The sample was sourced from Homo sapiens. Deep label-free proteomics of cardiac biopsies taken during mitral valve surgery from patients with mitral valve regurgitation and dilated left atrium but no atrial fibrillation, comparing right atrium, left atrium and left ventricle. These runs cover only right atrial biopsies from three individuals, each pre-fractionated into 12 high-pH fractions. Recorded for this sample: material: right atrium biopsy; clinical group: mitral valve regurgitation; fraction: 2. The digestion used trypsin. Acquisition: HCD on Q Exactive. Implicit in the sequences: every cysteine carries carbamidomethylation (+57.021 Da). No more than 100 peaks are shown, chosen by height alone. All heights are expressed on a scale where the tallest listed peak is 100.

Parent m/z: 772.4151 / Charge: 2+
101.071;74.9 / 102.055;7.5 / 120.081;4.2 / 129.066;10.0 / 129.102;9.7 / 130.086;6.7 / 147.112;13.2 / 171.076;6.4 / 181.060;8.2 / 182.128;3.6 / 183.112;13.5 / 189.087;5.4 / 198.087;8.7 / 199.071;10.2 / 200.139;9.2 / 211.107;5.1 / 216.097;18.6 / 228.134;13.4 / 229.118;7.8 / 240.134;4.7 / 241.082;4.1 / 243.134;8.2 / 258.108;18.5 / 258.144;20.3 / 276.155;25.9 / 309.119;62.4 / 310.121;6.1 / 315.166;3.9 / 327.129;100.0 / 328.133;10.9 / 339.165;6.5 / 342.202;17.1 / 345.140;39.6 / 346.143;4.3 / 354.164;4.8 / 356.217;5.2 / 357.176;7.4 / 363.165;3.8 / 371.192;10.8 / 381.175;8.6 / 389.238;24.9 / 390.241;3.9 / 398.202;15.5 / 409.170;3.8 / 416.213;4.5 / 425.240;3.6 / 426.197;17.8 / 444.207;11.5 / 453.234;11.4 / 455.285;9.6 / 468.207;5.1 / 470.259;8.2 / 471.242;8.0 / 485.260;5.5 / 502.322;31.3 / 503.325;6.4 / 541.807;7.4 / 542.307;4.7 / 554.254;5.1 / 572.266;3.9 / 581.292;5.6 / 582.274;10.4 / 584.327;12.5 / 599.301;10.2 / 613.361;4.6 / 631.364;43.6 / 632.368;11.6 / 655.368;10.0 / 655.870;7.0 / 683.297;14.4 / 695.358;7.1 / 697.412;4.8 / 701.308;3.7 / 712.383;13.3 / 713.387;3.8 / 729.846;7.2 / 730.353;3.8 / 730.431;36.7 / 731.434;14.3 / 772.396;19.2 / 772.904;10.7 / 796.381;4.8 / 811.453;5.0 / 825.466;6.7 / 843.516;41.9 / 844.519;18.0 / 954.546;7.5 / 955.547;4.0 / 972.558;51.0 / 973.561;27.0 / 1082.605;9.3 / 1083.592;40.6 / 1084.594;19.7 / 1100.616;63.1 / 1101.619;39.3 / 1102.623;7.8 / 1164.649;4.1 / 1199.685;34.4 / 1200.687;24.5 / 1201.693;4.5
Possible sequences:
1) ESQVQELVELIEK | 0.99
Mods: none
Molecular formula: C67H114N16O25
Monoisotopic mass: 1542.8141 Da
Precursor mass error: +1.0 ppm
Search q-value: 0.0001
Protein's organism: Homo sapiens
Stretches of unproven order: E1-Q3
Labelled peaks: 147.112 is y1; 276.155 is y2; 389.238 is y3; 502.322 is y4; 631.364 is y5; 730.431 is y6; 843.516 is y7; 972.558 is y8; 1100.616 is y9; 1199.685 is y10; 345.140 is b3; 444.207 is b4; 572.266 is b5; 701.308 is b6; 129.102 is y1-H2O; 130.086 is y1-NH3; 258.144 is y2-H2O; 954.546 is y8-H2O; 1082.605 is y9-H2O; 1083.592 is y9-NH3; 541.807 is y9-H2O++; 655.368 is y11-H2O++; 199.071 is b2-H2O; 327.129 is b3-H2O; 426.197 is b4-H2O; 554.254 is b5-H2O; 683.297 is b6-H2O; 796.381 is b7-H2O; 102.055 is a1; 189.087 is a2; 416.213 is a4; 198.087 is int(SQ-H2O); 200.139 is int(QV-CO); 211.107 is int(VE-H2O); 216.097 is int(SQ); 228.134 is int(QV); 229.118 is int(VE); 243.134 is int(EL); 258.108 is int(QE); 315.166 is int(SQV); 339.165 is int(VQE-H2O); 342.202 is int(ELV); 356.217 is int(ELI); 357.176 is int(VQE); 371.192 is int(QEL); 455.285 is int(LVEL); 470.259 is int(VQEL); 471.242 is int(ELVE); 485.260 is int(ELIE); 101.071 is immonium Q; 328.133 is b3-H2O M+1; 346.143 is b3 M+1; 390.241 is y3 M+1; 503.325 is y4 M+1; 542.307 is y9-H2O++ M+1; 632.368 is y5 M+1; 655.870 is y11-H2O++ M+1; 731.434 is y6 M+1; 844.519 is y7 M+1; 955.547 is y8-H2O M+1; 973.561 is y8 M+1; 1084.594 is y9-NH3 M+1; 1101.619 is y9 M+1; 1102.623 is y9 M+2; 1200.687 is y10 M+1; 1201.693 is y10 M+2